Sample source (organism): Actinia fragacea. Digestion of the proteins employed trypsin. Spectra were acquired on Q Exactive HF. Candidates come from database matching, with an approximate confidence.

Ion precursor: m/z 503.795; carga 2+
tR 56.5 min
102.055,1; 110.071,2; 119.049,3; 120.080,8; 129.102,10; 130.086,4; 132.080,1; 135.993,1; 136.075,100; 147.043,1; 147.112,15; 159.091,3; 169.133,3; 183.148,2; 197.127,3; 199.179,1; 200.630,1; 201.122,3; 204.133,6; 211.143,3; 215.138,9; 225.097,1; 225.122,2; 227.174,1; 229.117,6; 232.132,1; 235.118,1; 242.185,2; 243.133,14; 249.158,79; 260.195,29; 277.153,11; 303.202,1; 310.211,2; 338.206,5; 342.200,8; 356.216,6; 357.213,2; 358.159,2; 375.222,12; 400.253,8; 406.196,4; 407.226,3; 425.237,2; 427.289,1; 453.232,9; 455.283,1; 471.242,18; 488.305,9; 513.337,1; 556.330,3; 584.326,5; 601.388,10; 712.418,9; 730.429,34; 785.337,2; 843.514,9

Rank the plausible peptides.
1. YIELLDIK: 0.99

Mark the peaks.
102.055 imm E, 129.102 y(1)-H2O, 130.086 y(1)-NH3, 136.075 imm Y, 147.112 y(1), 199.179 int LL-CO, 201.122 int LD-CO, 215.138 int IE-CO, 225.122 int IE-H2O, 227.174 int LL, 229.117 int LD, 242.185 y(2)-H2O, 243.133 int IE, 249.158 a(2), 260.195 y(2), 277.153 b(2), 338.206 int IEL-H2O, 342.200 int LLD, 356.216 int IEL, 357.213 y(3)-H2O, 375.222 y(3), 406.196 b(3), 455.283 int LLDI, 471.242 int ELLD, 488.305 y(4), 601.388 y(5), 712.418 y(6)-H2O, 730.429 y(6), 843.514 y(7)

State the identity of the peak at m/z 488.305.
m/z: 488.305 | Ion: y(4) | Description: the last 4 residues (LDIK), charge 1+

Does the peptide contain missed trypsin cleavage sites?
No.